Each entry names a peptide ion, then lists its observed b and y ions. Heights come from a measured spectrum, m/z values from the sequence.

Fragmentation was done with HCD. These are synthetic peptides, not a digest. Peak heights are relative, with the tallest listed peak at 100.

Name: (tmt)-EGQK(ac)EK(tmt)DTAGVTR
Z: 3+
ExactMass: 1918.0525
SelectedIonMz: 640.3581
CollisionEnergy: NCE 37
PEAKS
175.119 72 "y1"
276.167 9 "y2"
359.213 25 "b1"
416.234 5 "b2"
432.257 10 "y4"
503.294 10 "y5"
538.817 22 "y8^2"
544.293 14 "b3"
600.853 19 "b6^2"
603.338 11 "y9^2"
604.341 100 "y6"
658.367 94 "b7^2"
688.391 12 "y10^2"
708.890 15 "b8^2"
714.398 10 "b4"
719.368 10 "y7"
744.409 22 "b9^2"
772.920 64 "b10^2"
780.931 43 "y12^2"
822.454 34 "b11^2"
843.441 17 "b5"
872.978 39 "b12^2"
$$$$

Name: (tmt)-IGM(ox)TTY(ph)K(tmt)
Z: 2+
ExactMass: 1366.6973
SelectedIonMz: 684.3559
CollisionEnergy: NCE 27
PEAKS
343.254 100 "b1"
376.276 12 "y1"
400.276 25 "b2"
547.311 21 "b3"
619.305 8 "y2"
648.359 13 "b4"
720.353 21 "y3"
749.406 6 "b5"
821.401 25 "y4"
968.436 6 "y5"
992.436 5 "b6"
1025.458 39 "y6"
$$$$

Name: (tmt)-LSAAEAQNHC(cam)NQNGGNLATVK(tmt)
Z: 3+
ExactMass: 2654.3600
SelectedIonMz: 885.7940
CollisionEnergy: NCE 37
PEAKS
343.254 29 "b1"
376.276 100 "y1"
430.286 20 "b2"
475.344 39 "y2"
501.323 25 "b3"
572.361 32 "b4"
576.304 24 "b9^2"
576.392 57 "y3"
647.429 59 "y4"
656.319 15 "b10^2"
701.403 72 "b5"
713.341 20 "b11^2"
760.513 22 "y5"
772.440 44 "b6"
777.370 13 "b12^2"
821.420 5 "y13^2"
834.391 9 "b13^2"
862.902 4 "b14^2"
874.556 6 "y6"
878.442 2 "y14^2"
891.413 4 "b15^2"
900.499 44 "b7"
931.577 12 "y7"
948.434 10 "b16^2"
988.599 27 "y8"
1004.976 2 "b17^2"
1014.542 60 "b8"
1040.495 2 "b18^2"
1102.642 19 "y9"
1151.601 11 "b9"
1230.700 5 "y10"
1344.743 9 "y11"
1504.774 5 "y12"
$$$$

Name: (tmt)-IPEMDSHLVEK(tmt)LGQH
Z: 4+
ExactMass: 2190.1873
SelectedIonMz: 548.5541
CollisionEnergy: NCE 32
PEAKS
156.077 100 "y1"
284.135 2 "y2"
341.157 7 "y3"
343.254 28 "b1"
406.253 6 "y5^2"
430.589 22 "y9^3"
454.241 5 "y4"
459.600 48 "y10^3"
470.774 12 "y6^2"
497.942 3 "y11^3"
520.258 24 "b7^2"
520.309 37 "y7^2"
541.622 15 "y12^3"
569.350 33 "b3"
579.992 21 "b11^3"
616.987 8 "y14^3"
617.687 12 "b12^3"
626.334 9 "b9^2"
636.694 29 "b13^3"
645.380 11 "y9^2"
679.380 60 "b14^3"
688.896 5 "y10^2"
690.855 5 "b10^2"
700.390 4 "b4"
746.409 6 "y11^2"
811.930 3 "y12^2"
815.417 39 "b5"
902.449 23 "b6"
940.541 2 "y6"
$$$$

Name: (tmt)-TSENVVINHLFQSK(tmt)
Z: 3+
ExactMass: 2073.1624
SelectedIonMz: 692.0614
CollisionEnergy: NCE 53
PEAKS
331.218 14 "b1"
376.276 12 "y1"
418.250 14 "b2"
463.308 17 "y2"
547.292 40 "b3"
591.366 7 "y3"
661.335 100 "b4"
738.435 7 "y4"
742.409 1 "b11^2"
760.404 41 "b5"
851.519 2 "y5"
859.472 16 "b6"
972.556 2 "b7"
1086.599 2 "b8"
$$$$

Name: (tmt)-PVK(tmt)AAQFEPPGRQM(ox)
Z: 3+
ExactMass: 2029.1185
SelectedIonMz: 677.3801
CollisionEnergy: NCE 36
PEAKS
166.053 8 "y1"
294.112 2 "y2"
302.647 2 "y5^2"
351.174 10 "y6^2"
392.278 18 "b3^2"
426.291 6 "b2"
427.797 25 "b4^2"
463.315 36 "b5^2"
527.345 64 "b6^2"
600.879 29 "b7^2"
604.287 6 "y5"
665.400 100 "b8^2"
701.340 36 "y6"
713.927 11 "b9^2"
783.549 2 "b3"
790.964 5 "b11^2"
830.383 4 "y7"
854.586 2 "b4"
925.624 3 "b5"
977.451 3 "y8"
1053.682 4 "b6"
1200.750 2 "b7"
1329.793 3 "b8"
$$$$